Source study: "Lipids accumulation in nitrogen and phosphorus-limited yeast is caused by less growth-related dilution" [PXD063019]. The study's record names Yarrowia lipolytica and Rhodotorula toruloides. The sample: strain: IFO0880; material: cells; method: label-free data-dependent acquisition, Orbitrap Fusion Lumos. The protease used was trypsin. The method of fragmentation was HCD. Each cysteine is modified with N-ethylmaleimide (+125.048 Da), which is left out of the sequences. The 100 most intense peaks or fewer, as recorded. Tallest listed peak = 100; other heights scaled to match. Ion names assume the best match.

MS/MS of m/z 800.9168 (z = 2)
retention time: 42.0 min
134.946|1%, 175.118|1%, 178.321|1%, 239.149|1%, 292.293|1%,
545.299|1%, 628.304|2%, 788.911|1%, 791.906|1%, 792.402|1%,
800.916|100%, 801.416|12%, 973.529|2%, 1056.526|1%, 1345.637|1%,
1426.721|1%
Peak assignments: 175.118 = y1; 545.299 = y4; 973.529 = y8; 1345.637 = y11; 628.304 = b5; 1056.526 = b9; 1426.721 = b12; 239.149 = b2-17; 791.906 = parent-18^2+; 792.402 = parent-17^2+; 800.916 = parent^2+; 801.416 = parent^2+ 13C
Interpretation: VREQDTVVEQLER [probable]
Modified residues: none
Formula: C66H113N21O25
Calculated mass: 1599.8216 Da
Share of listed intensity explained: 98%
Backbone bonds with an ion: 4 of 12
Source protein: Cell wall surface anchor family protein (FGENESH: predicted gene_14.66, A0A0K3CQ97)
Protein positions: 904-916
Organism: Rhodotorula toruloides